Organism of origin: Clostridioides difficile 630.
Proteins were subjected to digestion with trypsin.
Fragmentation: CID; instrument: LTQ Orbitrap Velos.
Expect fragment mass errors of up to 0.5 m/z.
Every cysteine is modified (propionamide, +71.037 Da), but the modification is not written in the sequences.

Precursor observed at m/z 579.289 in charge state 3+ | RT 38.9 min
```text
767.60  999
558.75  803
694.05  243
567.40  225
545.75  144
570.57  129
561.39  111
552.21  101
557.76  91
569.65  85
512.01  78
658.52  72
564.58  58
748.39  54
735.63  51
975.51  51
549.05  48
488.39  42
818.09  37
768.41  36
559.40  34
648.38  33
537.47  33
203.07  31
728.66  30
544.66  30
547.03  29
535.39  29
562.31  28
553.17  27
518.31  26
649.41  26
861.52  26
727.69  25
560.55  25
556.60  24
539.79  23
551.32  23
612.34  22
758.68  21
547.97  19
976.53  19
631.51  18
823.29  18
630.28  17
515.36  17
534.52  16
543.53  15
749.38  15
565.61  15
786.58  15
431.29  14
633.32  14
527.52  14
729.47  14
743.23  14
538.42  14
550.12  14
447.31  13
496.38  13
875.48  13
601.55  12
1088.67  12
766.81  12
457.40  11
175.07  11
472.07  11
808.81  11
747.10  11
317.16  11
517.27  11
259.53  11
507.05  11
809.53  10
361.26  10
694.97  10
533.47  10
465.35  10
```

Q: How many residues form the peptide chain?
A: Length: 16 residues.

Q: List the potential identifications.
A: TTM(ox)ANIINIDDEGGKK
Estimated confidence: 0.99

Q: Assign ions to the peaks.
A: {"748.39": "y7", "861.52": "y8", "975.51": "y9", "488.39": "y9(2+)", "658.52": "y12(2+)", "767.60": "y14(2+)", "818.09": "y15(2+)", "545.75": "y15(3+)", "203.07": "b2", "535.39": "b5", "648.38": "b6", "552.21": "b10(2+)", "694.05": "y13(2+) or b13-H2O(2+)", "749.38": "y7 isotope", "976.53": "y9 isotope"}

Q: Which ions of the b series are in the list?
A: b2, b5, b6 and b10.

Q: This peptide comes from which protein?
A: UDP-N-acetylmuramoyl-L-alanyl-D-glutamate--2,6-diaminopimelate ligase (murE, Q182Z8), residues 225 to 240.

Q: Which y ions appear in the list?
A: y7, y8, y9, y12, y14 and y15.

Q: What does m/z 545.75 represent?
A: At m/z 545.75: y15(3+), corresponding to the last 15 residues (TMANIINIDDEGGKK), charge 3+.